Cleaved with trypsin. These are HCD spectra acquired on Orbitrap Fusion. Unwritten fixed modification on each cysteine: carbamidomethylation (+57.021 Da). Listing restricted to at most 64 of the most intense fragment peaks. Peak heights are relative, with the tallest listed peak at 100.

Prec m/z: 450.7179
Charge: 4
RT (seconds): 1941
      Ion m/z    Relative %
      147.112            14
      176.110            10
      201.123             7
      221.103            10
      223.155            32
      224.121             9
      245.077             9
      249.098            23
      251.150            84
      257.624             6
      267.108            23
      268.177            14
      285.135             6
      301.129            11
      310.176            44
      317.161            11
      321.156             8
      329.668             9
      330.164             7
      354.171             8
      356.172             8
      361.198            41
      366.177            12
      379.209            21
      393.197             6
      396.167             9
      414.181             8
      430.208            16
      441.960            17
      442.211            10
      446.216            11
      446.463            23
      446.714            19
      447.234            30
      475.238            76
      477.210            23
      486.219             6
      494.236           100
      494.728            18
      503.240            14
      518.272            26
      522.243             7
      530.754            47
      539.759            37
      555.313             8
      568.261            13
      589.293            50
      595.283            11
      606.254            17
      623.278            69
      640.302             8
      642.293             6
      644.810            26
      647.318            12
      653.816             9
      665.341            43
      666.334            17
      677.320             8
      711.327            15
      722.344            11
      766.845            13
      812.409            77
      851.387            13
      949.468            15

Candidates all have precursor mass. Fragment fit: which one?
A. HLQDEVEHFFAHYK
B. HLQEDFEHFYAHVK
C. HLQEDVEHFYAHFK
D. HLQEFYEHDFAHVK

The answer is A, HLQDEVEHFFAHYK.

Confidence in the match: 0.99
Peak identities: 494.236 = b4, 251.150 = b2, 812.409 = y6, 475.238 = y7^2, 623.278 = b5, 589.293 = y9^2, 530.754 = y8-H2O^2, 310.176 = y2, 665.341 = y5, 361.198 = b3-H2O, 539.759 = y8^2, 223.155 = a2, 447.234 = y3, 518.272 = y4, 644.810 = y10-H2O^2, 267.108 = internal EH, 446.463 = precursor-NH3^4, 477.210 = b4-NH3, 249.098 = internal EH-H2O, 379.209 = b3, 446.714 = precursor-NH3^4 isotope, 494.728 = b8^2, 606.254 = b5-NH3, 430.208 = y3-NH3, 711.327 = y11^2, 949.468 = y7, 503.240 = internal HFFA, 147.112 = y1, 851.387 = b7, 766.845 = y12-NH3^2, 568.261 = b9^2, 366.177 = internal VEH, 446.216 = precursor-H2O^4, 595.283 = a5, 301.129 = internal HY, 722.344 = b6, 317.161 = y7^3, 653.816 = y10^2, 224.121 = y3^2, 245.077 = internal DE, 356.172 = internal FAH, 677.320 = b11^2, 285.135 = internal HF, 393.197 = y9^3, 486.219 = b8-NH3^2